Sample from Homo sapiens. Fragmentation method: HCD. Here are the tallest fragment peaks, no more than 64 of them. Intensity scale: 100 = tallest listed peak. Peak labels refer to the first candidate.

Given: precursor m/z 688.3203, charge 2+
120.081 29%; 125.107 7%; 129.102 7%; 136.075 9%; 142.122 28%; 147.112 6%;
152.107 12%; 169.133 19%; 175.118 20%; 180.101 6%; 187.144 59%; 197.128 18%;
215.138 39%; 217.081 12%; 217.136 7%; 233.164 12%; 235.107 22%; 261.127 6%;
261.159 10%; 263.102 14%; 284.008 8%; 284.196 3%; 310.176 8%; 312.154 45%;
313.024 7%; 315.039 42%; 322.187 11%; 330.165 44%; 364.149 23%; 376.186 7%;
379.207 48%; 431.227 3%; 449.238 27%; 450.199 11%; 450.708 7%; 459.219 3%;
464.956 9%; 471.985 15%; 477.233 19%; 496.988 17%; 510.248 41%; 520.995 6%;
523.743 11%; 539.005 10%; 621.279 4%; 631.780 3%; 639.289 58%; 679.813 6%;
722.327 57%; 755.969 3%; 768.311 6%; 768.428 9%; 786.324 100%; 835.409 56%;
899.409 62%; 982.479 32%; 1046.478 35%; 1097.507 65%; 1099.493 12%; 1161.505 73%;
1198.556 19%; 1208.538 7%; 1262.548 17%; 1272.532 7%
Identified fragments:
175.118	y1
322.187	y2
379.207	y3
510.248	y4
639.289	y5
786.324	y6
899.409	y7
1046.478	y8
523.743	y8++
1161.505	y9
1262.548	y10
631.780	y10++
215.138	b2
330.165	b3
477.233	b4
621.279	y5-H2O
722.327	y6-CH4SO
768.311	y6-H2O
835.409	y7-CH4SO
982.479	y8-CH4SO
1097.507	y9-CH4SO
1198.556	y10-CH4SO
197.128	b2-H2O
312.154	b3-H2O
459.219	b4-H2O
187.144	a2
449.238	a4
679.813	prec-NH3++
217.081	TD internal
233.164	FL-CO internal
235.107	DF-CO internal
261.127	LM(+15.99) internal
261.159	FL internal
263.102	DF internal
364.149	TDF internal
376.186	DFL internal
120.081	imm. F
Match: LTDFLM(+15.99)EMGFR (confidence 99%)
Monoisotopic mass: 1374.6312 Da | Share of listed intensity explained: 80% | Source protein: Mediator of RNA polymerase II transcription subunit 18 (MED18, Q9BUE0) | Organism: Homo sapiens